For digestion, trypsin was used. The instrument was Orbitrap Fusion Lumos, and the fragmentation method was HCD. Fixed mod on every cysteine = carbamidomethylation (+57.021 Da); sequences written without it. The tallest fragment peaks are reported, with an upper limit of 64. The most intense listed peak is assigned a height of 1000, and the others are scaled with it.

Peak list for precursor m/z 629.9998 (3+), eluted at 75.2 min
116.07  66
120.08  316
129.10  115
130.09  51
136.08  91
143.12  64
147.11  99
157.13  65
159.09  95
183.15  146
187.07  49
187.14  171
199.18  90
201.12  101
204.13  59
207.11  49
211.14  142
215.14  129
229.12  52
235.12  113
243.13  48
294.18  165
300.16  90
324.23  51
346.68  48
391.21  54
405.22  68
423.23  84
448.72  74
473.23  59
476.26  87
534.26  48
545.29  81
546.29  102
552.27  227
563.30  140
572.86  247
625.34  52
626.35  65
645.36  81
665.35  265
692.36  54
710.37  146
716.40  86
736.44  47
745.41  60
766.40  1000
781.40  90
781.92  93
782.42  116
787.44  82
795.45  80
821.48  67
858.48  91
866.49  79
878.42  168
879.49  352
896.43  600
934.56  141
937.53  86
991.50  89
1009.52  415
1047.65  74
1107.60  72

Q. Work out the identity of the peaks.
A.
147.11	y1
294.18	y2
423.23	y3
552.27	y4
665.35	y5
766.40	y6
879.49	y7
1107.60	y9
235.12	b2
476.26	b4
563.30	b5
710.37	b6
781.40	b7
391.21	b7 2+
896.43	b8
448.72	b8 2+
1009.52	b9
129.10	y1-H2O
130.09	y1-NH3
405.22	y3-H2O
534.26	y4-H2O
545.29	b5-H2O
692.36	b6-H2O
346.68	b6-H2O 2+
878.42	b8-H2O
991.50	b9-H2O
183.15	internal PL-CO
187.07	internal AD
187.14	internal IT-CO
201.12	internal DL-CO
211.14	internal PL
215.14	internal IT
229.12	internal DL
243.13	internal IE
300.16	internal ADL
473.23	internal TIEE
120.08	imm. F

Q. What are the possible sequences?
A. HPLQSFADLITIEEFK (99%)

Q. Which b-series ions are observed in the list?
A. b2, b4, b5, b6, b7, b8 and b9.